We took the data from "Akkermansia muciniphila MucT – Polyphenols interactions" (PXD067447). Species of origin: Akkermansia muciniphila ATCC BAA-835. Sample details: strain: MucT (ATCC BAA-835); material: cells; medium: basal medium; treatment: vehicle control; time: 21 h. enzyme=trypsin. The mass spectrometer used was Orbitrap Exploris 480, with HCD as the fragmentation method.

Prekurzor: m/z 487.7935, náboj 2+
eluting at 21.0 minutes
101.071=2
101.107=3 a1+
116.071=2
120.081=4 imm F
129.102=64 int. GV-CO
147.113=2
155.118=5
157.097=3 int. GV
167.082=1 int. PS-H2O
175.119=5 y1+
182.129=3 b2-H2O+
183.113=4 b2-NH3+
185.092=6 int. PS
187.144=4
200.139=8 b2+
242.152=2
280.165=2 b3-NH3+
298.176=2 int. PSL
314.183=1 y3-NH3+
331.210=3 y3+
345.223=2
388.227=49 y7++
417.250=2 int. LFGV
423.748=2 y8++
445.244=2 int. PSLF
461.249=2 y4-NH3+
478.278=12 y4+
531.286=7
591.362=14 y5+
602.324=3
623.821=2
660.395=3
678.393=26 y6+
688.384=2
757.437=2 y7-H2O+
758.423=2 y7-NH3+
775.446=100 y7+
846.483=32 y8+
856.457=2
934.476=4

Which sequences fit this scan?
KAPSLFGVR
Reliability: 99%
Probable co-eluting peptide: STVLKGGAFAGEGIR/3 at m/z 488.27, with 345.223 y3+ | 531.286 y5+ | 602.324 y6+ | 934.476 y10+